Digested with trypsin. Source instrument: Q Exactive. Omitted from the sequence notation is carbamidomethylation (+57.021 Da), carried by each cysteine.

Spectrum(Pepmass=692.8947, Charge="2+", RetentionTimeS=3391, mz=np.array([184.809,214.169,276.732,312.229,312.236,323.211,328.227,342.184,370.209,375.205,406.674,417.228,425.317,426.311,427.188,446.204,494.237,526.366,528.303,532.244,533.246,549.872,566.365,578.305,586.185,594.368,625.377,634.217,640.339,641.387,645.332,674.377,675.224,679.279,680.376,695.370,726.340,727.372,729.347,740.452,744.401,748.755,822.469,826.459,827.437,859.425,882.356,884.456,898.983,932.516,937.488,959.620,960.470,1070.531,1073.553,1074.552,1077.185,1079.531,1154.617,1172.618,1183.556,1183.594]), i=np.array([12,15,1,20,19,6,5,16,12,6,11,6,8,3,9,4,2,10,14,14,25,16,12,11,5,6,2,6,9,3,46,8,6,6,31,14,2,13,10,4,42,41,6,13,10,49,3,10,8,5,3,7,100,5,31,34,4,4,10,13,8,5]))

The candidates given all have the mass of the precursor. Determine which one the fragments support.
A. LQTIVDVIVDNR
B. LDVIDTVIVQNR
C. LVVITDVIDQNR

LVVITDVIDQNR, option C. b and y ions with a match: 0 for A, 1 for B and 13 for C.

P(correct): 0.99
Annotation: 312.229 is b3 | 417.228 is y3 | 425.317 is b4 | 526.366 is b5 | 532.244 is y4 | 578.305 is y10-NH3 2+ | 641.387 is b6 | 645.332 is y5 | 727.372 is y6-NH3 | 740.452 is b7 | 744.401 is y6 | 859.425 is y7 | 960.470 is y8 | 1073.553 is y9 | 1074.552 is y9 M+1 | 1154.617 is y10-H2O | 1172.618 is y10